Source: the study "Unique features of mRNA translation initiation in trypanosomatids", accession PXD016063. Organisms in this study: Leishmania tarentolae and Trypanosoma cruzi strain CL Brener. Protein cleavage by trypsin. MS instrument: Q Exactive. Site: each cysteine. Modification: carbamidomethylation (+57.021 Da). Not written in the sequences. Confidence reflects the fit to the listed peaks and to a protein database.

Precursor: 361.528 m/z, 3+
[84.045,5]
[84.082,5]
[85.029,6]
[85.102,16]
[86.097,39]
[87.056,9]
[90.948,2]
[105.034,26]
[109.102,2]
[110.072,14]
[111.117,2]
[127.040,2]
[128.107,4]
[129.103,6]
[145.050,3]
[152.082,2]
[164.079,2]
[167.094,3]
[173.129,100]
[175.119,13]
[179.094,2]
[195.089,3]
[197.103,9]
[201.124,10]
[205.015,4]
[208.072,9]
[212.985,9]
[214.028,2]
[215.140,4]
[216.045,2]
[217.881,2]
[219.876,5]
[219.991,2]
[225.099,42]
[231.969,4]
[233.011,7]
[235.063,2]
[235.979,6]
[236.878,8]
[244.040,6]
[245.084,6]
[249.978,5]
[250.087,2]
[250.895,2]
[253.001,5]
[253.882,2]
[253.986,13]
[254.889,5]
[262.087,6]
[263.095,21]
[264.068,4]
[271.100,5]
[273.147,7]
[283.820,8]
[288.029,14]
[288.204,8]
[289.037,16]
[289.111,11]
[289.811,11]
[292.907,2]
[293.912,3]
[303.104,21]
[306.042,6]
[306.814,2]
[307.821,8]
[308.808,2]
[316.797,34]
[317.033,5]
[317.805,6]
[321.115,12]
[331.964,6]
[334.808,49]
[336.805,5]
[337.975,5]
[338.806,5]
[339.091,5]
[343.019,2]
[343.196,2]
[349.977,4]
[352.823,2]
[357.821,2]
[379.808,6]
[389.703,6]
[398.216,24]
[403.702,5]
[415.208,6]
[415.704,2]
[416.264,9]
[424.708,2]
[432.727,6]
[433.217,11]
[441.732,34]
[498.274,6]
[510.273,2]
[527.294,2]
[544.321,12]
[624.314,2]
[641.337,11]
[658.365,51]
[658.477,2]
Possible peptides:
1. SLSHNQQLR [firm, 99%]
Bond coverage: 8 of 8
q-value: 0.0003
Measured neutral mass: 1081.562 Da
Order not shown by the fragments: none
Peak annotations:
mz,ion
175.119,y1+ +R
288.204,y2+ +L
416.264,y3+ +Q
544.321,y4+ +Q
658.365,y5+ +N
398.216,y6++ +H
441.732,y7++ +S
498.274,y8++ +L
201.124,b2+ +SL
527.294,y4-NH3+
641.337,y5-NH3+
389.703,y6-NH3++
432.727,y7-H2O++
433.217,y7-NH3++
173.129,a2+
84.045,Q-NH3 immonium
86.097,L/I immonium
87.056,N immonium
110.072,H immonium